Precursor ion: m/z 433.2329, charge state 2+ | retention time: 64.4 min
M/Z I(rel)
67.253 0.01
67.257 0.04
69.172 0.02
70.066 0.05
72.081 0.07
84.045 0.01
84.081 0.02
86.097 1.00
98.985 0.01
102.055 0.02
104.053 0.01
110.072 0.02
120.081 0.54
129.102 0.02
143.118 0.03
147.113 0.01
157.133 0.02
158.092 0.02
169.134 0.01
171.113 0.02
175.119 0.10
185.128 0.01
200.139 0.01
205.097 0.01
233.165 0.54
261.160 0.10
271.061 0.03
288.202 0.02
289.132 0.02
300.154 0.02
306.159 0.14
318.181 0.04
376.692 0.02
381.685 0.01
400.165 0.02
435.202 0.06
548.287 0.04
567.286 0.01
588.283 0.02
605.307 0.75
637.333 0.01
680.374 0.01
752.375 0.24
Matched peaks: [(175.12, "y_1 +R"), (306.16, "y_2 +M"), (435.20, "y_3 +E"), (548.29, "y_4 +I"), (605.31, "y_5 +G"), (752.38, "y_6 +F"), (376.69, "y_6^2"), (261.16, "b_2 +LF"), (318.18, "b_3 +G"), (158.09, "y_1-NH3"), (289.13, "y_2-NH3"), (588.28, "y_5-NH3"), (233.17, "a_2"), (143.12, "internal-GI-CO"), (171.11, "internal-GI"), (205.10, "internal-FG"), (300.15, "internal-GIE"), (84.05, "imm E-H2O"), (86.10, "imm L/I"), (102.06, "imm E"), (104.05, "imm M"), (120.08, "imm F")]
Potential peptides:
1. LFGIEMR (99%)
Formula: C39H64N10O10S
Calculated monoisotopic mass: 864.4528 Da
Share of listed intensity explained: 89%
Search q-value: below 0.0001
Species: Paracoccus denitrificans
Order not fixed by the main ion series: none

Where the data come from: The origin of the sample is Paracoccus denitrificans SD1. The study asks which enzymes let Paracoccus denitrificans grow on the PET monomer ethylene glycol. Label-free whole-cell proteomics compared cells grown on ethylene glycol with cells grown on glyoxylate, and also profiled laboratory-evolved strains grown on ethylene glycol. Cell pellets lysed in detergent with heat and sonication, reduced (TCEP), alkylated (iodoacetamide), SP3 cleanup and tryptic digest, C18 desalting; nanoLC C18 reversed-phase, Orbitrap, data-independent acquisition. Recorded for this sample: material: cells. The peptides result from digestion with trypsin. Mass spectrometer Orbitrap Exploris 480, fragmentation HCD.